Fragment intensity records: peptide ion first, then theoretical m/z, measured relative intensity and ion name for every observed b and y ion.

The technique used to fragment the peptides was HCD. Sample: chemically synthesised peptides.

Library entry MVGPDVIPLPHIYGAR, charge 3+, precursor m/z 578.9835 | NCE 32
    1235.726 = 2 <y11>
    1136.657 = 8 <y10>
    1023.573 = 100 <y9>
    926.521 = 6 <y8>
    813.437 = 42 <y7>
    752.917 = 6 <y14²⁺>
    724.406 = 3 <y13²⁺>
    716.384 = 6 <y6>
    712.370 = 2 <b7>
    675.880 = 5 <y12²⁺>
    618.367 = 3 <y11²⁺>
    599.286 = 2 <b6>
    579.325 = 36 <y5>
    578.813 = 4 <b11²⁺>
    568.832 = 34 <y10²⁺>
    512.290 = 64 <y9²⁺>
    466.241 = 13 <y4>
    463.764 = 5 <y8²⁺>
    407.222 = 61 <y7²⁺>
    358.696 = 6 <y6²⁺>
    303.178 = 4 <y3>
    288.138 = 6 <b3>
    231.116 = 21 <b2>
    175.119 = 6 <y1>

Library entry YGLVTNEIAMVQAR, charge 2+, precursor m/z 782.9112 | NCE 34
    1231.646 = 11 <y11>
    1132.578 = 45 <y10>
    1031.530 = 26 <y9>
    917.487 = 9 <y8>
    788.445 = 49 <y7>
    675.361 = 35 <y6>
    604.324 = 16 <y5>
    473.283 = 11 <y4>
    374.215 = 11 <y3>
    334.176 = 42 <b3>
    246.156 = 59 <y2>
    221.092 = 42 <b2>
    175.119 = 100 <y1>

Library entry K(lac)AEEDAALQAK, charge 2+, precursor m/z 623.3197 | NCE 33
    1099.527 = 1 <b10>
    1045.516 = 58 <y10>
    1028.490 = 5 <b9>
    974.479 = 100 <y9>
    900.431 = 4 <b8>
    845.436 = 37 <y8>
    787.347 = 11 <b7>
    716.394 = 30 <y7>
    716.310 = 3 <b6>
    645.273 = 4 <b5>
    601.367 = 26 <y6>
    530.330 = 18 <y5>
    530.246 = 4 <b4>
    459.293 = 26 <y4>
    450.719 = 1 <b8²⁺>
    401.203 = 40 <b3>
    394.177 = 1 <b7²⁺>
    346.208 = 28 <y3>
    272.160 = 51 <b2>
    218.150 = 24 <y2>
    147.113 = 15 <y1>

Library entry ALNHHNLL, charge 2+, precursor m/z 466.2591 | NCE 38
    747.390 = 8 <y6>
    687.332 = 61 <b6>
    633.347 = 15 <y5>
    573.289 = 100 <b5>
    496.288 = 32 <y4>
    436.230 = 32 <b4>
    344.170 = 66 <b6²⁺>
    287.148 = 26 <b5²⁺>
    245.186 = 13 <y2>
    185.128 = 49 <b2>
    132.102 = 21 <y1>

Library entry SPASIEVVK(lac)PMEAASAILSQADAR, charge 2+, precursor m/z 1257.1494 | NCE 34
    1929.011 = 5 <y18>
    1829.943 = 16 <y17>
    1730.874 = 24 <y16>
    1530.758 = 100 <y15>
    1433.705 = 4 <y14>
    1302.665 = 3 <y13>
    1173.622 = 12 <y12>
    1102.585 = 5 <y11>
    1031.548 = 5 <y10>
    944.516 = 2 <y9>
    873.479 = 3 <y8>
    783.425 = 5 <b8>
    760.395 = 7 <y7>
    684.356 = 18 <b7>
    647.311 = 7 <y6>
    585.288 = 19 <b6>
    456.245 = 6 <b5>
    361.183 = 2 <y3>
    343.161 = 11 <b4>
    256.129 = 10 <b3>
    246.156 = 26 <y2>
    185.092 = 5 <b2>
    175.119 = 12 <y1>

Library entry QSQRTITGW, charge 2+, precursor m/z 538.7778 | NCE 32
    948.490 = 23 <y8>
    872.458 = 38 <b8>
    861.458 = 20 <y7>
    815.437 = 24 <b7>
    733.399 = 9 <y6>
    714.389 = 29 <b6>
    601.305 = 12 <b5>
    500.258 = 5 <b4>
    436.733 = 16 <b8²⁺>
    408.222 = 3 <b7²⁺>
    363.166 = 17 <y3>
    301.156 = 3 <b5²⁺>
    262.119 = 76 <y2>
    205.097 = 100 <y1>

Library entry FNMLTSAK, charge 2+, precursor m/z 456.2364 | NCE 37
    764.397 = 29 <y7>
    650.354 = 45 <y6>
    519.314 = 49 <y5>
    406.230 = 100 <y4>
    393.159 = 4 <b3>
    305.182 = 69 <y3>
    262.119 = 67 <b2>
    218.150 = 44 <y2>
    147.113 = 42 <y1>

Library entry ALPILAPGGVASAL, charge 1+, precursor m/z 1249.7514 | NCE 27
    1118.657 = 4 <b13>
    1065.630 = 12 <y12>
    1047.620 = 3 <b12>
    960.588 = 4 <b11>
    889.551 = 8 <b10>
    855.493 = 4 <y10>
    790.482 = 3 <b9>
    742.409 = 18 <y9>
    733.461 = 1 <b8>
    676.439 = 2 <b7>
    671.372 = 100 <y8>
    579.386 = 30 <b6>
    508.349 = 12 <b5>
    395.265 = 15 <b4>
    282.181 = 3 <b3>

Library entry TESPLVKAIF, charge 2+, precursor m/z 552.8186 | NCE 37
    939.551 = 1 <b9>
    874.540 = 5 <y8>
    826.467 = 12 <b8>
    787.508 = 10 <y7>
    690.455 = 9 <y6>
    627.335 = 6 <b6>
    577.371 = 17 <y5>
    528.266 = 4 <b5>
    478.302 = 29 <y4>
    437.773 = 2 <y8²⁺>
    415.182 = 2 <b4>
    394.257 = 25 <y7²⁺>
    318.130 = 16 <b3>
    279.170 = 8 <y2>
    231.098 = 100 <b2>
    166.086 = 39 <y1>

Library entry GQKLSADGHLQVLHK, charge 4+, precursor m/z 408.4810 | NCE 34
    1046.574 = 6 <y9>
    874.526 = 4 <y7>
    737.467 = 57 <y6>
    659.367 = 12 <y12²⁺>
    624.383 = 34 <y5>
    602.825 = 25 <y11²⁺>
    568.296 = 11 <b11²⁺>
    559.309 = 21 <y10²⁺>
    523.791 = 52 <y9²⁺>
    514.298 = 11 <b5>
    504.267 = 4 <b10²⁺>
    496.324 = 25 <y4>
    466.277 = 40 <y8²⁺>
    447.725 = 5 <b9²⁺>
    437.767 = 34 <y7²⁺>
    427.266 = 23 <b4>
    397.256 = 35 <y3>
    369.237 = 3 <y6²⁺>
    314.182 = 10 <b3>
    284.172 = 99 <y2>
    186.087 = 28 <b2>
    147.113 = 100 <y1>

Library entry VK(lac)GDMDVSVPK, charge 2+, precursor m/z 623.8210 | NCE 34
    1147.566 = 11 <y10>
    947.450 = 65 <y9>
    904.408 = 4 <b8>
    890.429 = 7 <y8>
    775.402 = 7 <y7>
    718.308 = 10 <b6>
    644.361 = 4 <y6>
    603.281 = 1 <b5>
    574.287 = 15 <y10²⁺>
    529.334 = 8 <y5>
    472.240 = 5 <b4>
    430.266 = 9 <y4>
    357.213 = 5 <b3>
    343.234 = 11 <y3>
    300.192 = 27 <b2>
    244.166 = 100 <y2>
    147.113 = 14 <y1>

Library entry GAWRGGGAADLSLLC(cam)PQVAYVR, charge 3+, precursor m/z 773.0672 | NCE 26
    1485.727 = 6 <b15>
    1325.696 = 15 <b14>
    1305.698 = 5 <y11>
    1218.666 = 5 <y10>
    1212.612 = 19 <b13>
    1105.582 = 30 <y9>
    1099.528 = 16 <b12>
    1012.496 = 7 <b11>
    992.498 = 79 <y8>
    940.975 = 1 <b19²⁺>
    923.978 = 4 <y18²⁺>
    905.457 = 1 <b18²⁺>
    899.412 = 16 <b10>
    832.468 = 100 <y7>
    784.385 = 5 <b9>
    743.367 = 4 <b15²⁺>
    735.415 = 3 <y6>
    713.348 = 2 <b8>
    663.352 = 6 <b14²⁺>
    607.356 = 4 <y5>
    606.810 = 12 <b13²⁺>
    553.295 = 2 <y9²⁺>
    550.268 = 16 <b12²⁺>
    528.268 = 1 <b5>
    508.288 = 12 <y4>
    506.752 = 9 <b11²⁺>
    496.753 = 16 <y8²⁺>
    471.246 = 2 <b4>
    450.210 = 8 <b10²⁺>
    437.251 = 6 <y3>
    416.737 = 18 <y7²⁺>
    357.178 = 1 <b8²⁺>
    274.187 = 4 <y2>
    175.119 = 6 <y1>